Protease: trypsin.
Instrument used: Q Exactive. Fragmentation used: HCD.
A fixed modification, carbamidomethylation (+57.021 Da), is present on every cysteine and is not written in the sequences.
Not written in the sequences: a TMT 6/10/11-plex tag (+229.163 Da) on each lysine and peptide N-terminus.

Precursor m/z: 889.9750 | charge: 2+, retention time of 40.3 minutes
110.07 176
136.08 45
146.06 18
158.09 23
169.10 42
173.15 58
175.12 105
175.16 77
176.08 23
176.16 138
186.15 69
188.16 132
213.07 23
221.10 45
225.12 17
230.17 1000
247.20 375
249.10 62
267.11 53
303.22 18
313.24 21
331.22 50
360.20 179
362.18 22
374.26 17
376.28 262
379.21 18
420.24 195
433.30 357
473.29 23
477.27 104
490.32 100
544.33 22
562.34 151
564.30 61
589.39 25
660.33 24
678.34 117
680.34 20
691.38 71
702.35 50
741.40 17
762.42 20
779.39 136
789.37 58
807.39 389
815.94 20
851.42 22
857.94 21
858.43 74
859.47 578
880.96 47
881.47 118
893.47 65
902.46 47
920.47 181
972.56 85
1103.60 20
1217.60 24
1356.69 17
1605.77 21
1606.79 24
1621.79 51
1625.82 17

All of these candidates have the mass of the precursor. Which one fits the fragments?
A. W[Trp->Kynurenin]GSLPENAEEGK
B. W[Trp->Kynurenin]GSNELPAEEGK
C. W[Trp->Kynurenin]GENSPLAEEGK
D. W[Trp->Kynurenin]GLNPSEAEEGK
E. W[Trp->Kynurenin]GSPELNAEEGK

Result: B, W[Trp->Kynurenin]GSNELPAEEGK.

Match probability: 0.90
Annotated peaks: tag ion 230.17, y6+ 859.47, b5+ 807.39, y2+ 433.30, y1+ 376.28, b1+ 420.24, b6+ 920.47, y3+ 562.34, a5+ 779.39, b4+ 678.34, b2+ 477.27, y7+ 972.56, y4+ 691.38, b3+ 564.30, b5-H2O+ 789.37, p-H2O++ 880.96, b6-H2O+ 902.46, int(PA) 169.10, b4-H2O+ 660.33, b9+ 1217.60, y3-H2O+ 544.33, y5+ 762.42